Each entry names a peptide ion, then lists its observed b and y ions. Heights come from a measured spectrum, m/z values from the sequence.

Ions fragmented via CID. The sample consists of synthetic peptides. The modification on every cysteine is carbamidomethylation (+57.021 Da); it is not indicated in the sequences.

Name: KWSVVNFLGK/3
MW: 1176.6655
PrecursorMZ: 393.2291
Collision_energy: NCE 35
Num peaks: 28
147.11 3 y1
158.09 1 b2(2+)
159.11 2 y3(2+)
204.13 13 y2
232.65 11 y4(2+)
251.14 4 b4(2+)
289.67 38 y5(2+)
300.68 68 b5(2+)
315.18 8 b2
317.22 22 y3
339.20 16 y6(2+)
357.70 16 b6(2+)
388.74 1 y7(2+)
402.21 4 b3
431.23 24 b7(2+)
432.25 7 y8(2+)
464.29 31 y4
487.78 16 b8(2+)
501.28 94 b4
516.29 4 b9(2+)
525.29 4 y9(2+)
578.33 100 y5
600.35 22 b5
677.40 5 y6
714.39 7 b6
861.46 1 b7
863.50 1 y8
974.55 1 b8

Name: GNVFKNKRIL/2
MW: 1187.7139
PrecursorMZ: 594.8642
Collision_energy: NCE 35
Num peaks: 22
172.07 8 b2
245.19 3 y2
271.14 29 b3
322.22 1 y5(2+)
386.26 11 y6(2+)
401.29 26 y3
418.21 11 b4
459.80 70 y7(2+)
472.77 44 b8(2+)
509.33 49 y8(2+)
529.32 65 b9(2+)
529.38 65 y4
546.30 7 b5
566.35 15 y9(2+)
643.42 100 y5
660.35 9 b6
771.52 65 y6
788.44 9 b7
918.59 52 y7
944.54 2 b8
1017.66 4 y8
1057.63 1 b9

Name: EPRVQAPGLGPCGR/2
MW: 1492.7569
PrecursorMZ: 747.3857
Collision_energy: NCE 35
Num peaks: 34
227.10 1 b2
232.14 1 y2
358.68 1 y7(2+)
383.20 1 b3
392.17 1 y3
407.21 1 y8(2+)
418.22 1 b8(2+)
474.77 1 b9(2+)
482.27 1 b4
489.22 1 y4
503.28 1 b10(2+)
546.25 1 y5
556.29 1 y11(2+)
610.33 1 b5
631.82 1 b12(2+)
634.34 2 y12(2+)
659.33 1 y6
660.33 1 b13(2+)
681.37 1 b6
682.86 100 y13(2+)
716.35 1 y7
778.42 1 b7
813.40 2 y8
835.44 1 b8
884.44 1 y9
948.53 1 b9
1005.55 1 b10
1012.50 1 y10
1102.60 1 b11
1111.57 1 y11
1262.63 1 b12
1267.67 1 y12
1319.65 1 b13
1364.72 1 y13

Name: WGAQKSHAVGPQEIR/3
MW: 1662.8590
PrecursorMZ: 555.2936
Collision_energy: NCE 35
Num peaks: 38
175.12 4 y1
209.13 1 y3(2+)
244.11 11 b2
273.16 2 y4(2+)
286.15 1 b5(2+)
288.20 14 y2
315.15 9 b3
321.68 23 y5(2+)
350.19 16 y6(2+)
398.20 7 b7(2+)
399.73 13 y7(2+)
417.25 5 y3
433.72 33 b8(2+)
435.25 9 y8(2+)
443.20 6 b4
483.25 63 b9(2+)
503.78 14 y9(2+)
511.76 41 b10(2+)
545.30 22 y4
571.30 1 b5
611.34 11 y11(2+)
624.32 4 b12(2+)
642.36 44 y5
658.33 2 b6
675.37 13 y12(2+)
688.84 17 b13(2+)
699.38 100 y6
710.89 35 y13(2+)
739.40 68 y14(2+)
745.38 19 b14(2+)
795.39 12 b7
798.45 39 y7
866.43 8 b8
869.48 14 y8
965.50 3 b9
1006.54 1 y9
1022.52 2 b10
1093.57 1 y10

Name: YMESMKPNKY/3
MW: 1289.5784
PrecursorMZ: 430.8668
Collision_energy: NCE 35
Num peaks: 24
182.08 3 y1
261.14 2 y4(2+)
295.11 10 b2
310.18 1 y2
325.19 1 y5(2+)
385.66 1 b6(2+)
390.71 2 y6(2+)
424.15 1 b3
424.22 1 y3
434.19 1 b7(2+)
434.22 1 y7(2+)
491.21 3 b8(2+)
498.74 100 y8(2+)
511.19 1 b4
521.27 7 y4
564.26 35 y9(2+)
642.23 1 b5
649.37 1 y5
770.32 1 b6
780.41 1 y6
867.37 1 b7
867.44 1 y7
981.42 1 b8
996.48 1 y8

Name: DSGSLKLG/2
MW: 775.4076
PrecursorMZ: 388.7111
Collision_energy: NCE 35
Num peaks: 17
189.12 18 y2
203.07 41 b2
259.17 1 y5(2+)
260.09 3 b3
287.68 2 y6(2+)
294.65 1 b6(2+)
317.22 15 y3
331.20 7 y7(2+)
347.12 15 b4
351.20 16 b7(2+)
430.30 33 y4
460.20 11 b5
517.33 21 y5
574.36 100 y6
588.30 19 b6
661.39 1 y7
701.38 15 b7

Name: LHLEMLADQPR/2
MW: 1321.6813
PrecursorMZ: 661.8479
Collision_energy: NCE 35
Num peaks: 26
251.15 44 b2
272.17 15 y2
293.65 1 y5(2+)
350.19 1 y6(2+)
364.23 30 b3
369.20 3 b6(2+)
400.23 35 y3
462.24 2 b8(2+)
480.23 2 y8(2+)
493.28 22 b4
515.26 25 y4
526.27 3 b9(2+)
574.79 4 b10(2+)
586.29 45 y5
605.31 41 y10(2+)
624.32 28 b5
699.38 33 y6
737.40 33 b6
808.44 21 b7
830.42 33 y7
923.47 25 b8
959.46 56 y8
1051.52 21 b9
1072.55 100 y9
1148.58 3 b10
1209.60 1 y10

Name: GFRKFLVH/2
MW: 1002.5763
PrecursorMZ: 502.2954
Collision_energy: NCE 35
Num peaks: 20
156.08 48 y1
205.10 1 b2
245.15 1 b4(2+)
255.15 13 y2
258.15 1 y4(2+)
322.20 1 y5(2+)
361.20 1 b3
368.23 6 y3
375.23 1 b6(2+)
400.25 1 y6(2+)
424.76 1 b7(2+)
473.78 2 y7(2+)
489.29 4 b4
515.30 6 y4
636.36 6 b5
643.39 2 y5
749.45 17 b6
799.49 1 y6
848.51 100 b7
946.56 1 y7

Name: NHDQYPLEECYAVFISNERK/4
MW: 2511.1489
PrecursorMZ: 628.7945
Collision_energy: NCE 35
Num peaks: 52
184.07 1 b3(2+)
248.10 1 b4(2+)
252.11 1 b2
303.21 1 y2
317.17 1 y5(2+)
329.63 3 b5(2+)
355.20 4 y9(3+)
367.14 1 b3
378.16 35 b6(2+)
409.56 1 y10(3+)
432.26 2 y3
434.70 14 b7(2+)
447.25 3 y7(2+)
462.90 5 y11(3+)
495.19 13 b4
499.22 20 b8(2+)
505.91 3 y12(3+)
532.30 7 y9(2+)
546.30 3 y4
548.93 9 y13(3+)
563.74 8 b9(2+)
613.83 22 y10(2+)
618.97 77 y15(3+)
633.33 1 y5
643.76 4 b10(2+)
658.26 43 b5
673.33 2 y16(3+)
693.85 20 y11(2+)
716.01 18 y17(3+)
725.29 2 b11(2+)
746.42 3 y6
754.36 2 y18(3+)
755.31 3 b6
758.37 50 y12(2+)
760.81 3 b12(2+)
789.36 3 b19(3+)
810.34 2 b13(2+)
822.89 100 y13(2+)
868.39 9 b7
879.43 24 y14(2+)
883.88 1 b14(2+)
893.48 4 y7
927.96 37 y15(2+)
940.42 1 b15(2+)
992.55 1 y8
997.44 3 b8
1009.49 1 y16(2+)
1063.59 1 y9
1073.52 1 y17(2+)
1126.48 1 b9
1131.03 1 y18(2+)
1226.65 1 y10